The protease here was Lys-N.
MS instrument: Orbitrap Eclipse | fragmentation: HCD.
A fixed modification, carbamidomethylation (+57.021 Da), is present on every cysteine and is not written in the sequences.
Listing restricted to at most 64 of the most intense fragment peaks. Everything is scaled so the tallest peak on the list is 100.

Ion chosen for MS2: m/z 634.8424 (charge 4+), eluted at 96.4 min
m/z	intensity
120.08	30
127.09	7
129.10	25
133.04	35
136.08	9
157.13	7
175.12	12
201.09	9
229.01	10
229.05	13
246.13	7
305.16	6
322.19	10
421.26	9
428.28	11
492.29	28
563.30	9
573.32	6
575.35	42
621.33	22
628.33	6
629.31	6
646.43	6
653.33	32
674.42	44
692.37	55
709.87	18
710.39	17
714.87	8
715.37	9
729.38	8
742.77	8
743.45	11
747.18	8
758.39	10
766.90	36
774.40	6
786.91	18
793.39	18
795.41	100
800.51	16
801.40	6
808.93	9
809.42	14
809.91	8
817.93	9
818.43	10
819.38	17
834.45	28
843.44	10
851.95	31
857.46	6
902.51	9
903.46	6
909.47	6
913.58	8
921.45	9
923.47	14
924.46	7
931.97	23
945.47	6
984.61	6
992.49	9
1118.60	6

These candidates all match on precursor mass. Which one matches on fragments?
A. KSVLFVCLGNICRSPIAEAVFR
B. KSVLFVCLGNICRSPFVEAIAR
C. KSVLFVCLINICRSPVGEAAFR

Answer: A
Count of matched b and y ions: 20 for A, 15 for B and 10 for C.

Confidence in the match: secure
Labelled peaks: 175.12 is y_1 | 322.19 is y_2 | 421.26 is y_3 | 492.29 is y_4 | 621.33 is y_5 | 692.37 is y_6 | 902.51 is y_8 | 573.32 is y_10(2+) | 653.33 is y_11(2+) | 709.87 is y_12(2+) | 766.90 is y_13(2+) | 795.41 is y_14(2+) | 851.95 is y_15(2+) | 931.97 is y_16(2+) | 428.28 is b_4 | 575.35 is b_5 | 674.42 is b_6 | 834.45 is b_7 | 1118.60 is b_10 | 817.93 is b_14(2+) | 305.16 is y_2-NH3 | 758.39 is y_13-NH3(2+) | 786.91 is y_14-NH3(2+) | 843.44 is y_15-NH3(2+) | 923.47 is y_16-NH3(2+) | 808.93 is b_14-H2O(2+) | 809.42 is b_14-NH3(2+) | 857.46 is b_15-H2O(2+) | 646.43 is a_6 | 201.09 is internal AE | 120.08 is Imm-F | 133.04 is Imm-C(cam) | 818.43 is b_14(2+) M+1
Probable second peptide in the scan: KILLANFLAQTEALM(+15.99)RG (3+), giving 563.30 is y_5 | 793.39 is y_7 | 913.58 is b_8 | 921.45 is y_8 | 984.61 is b_9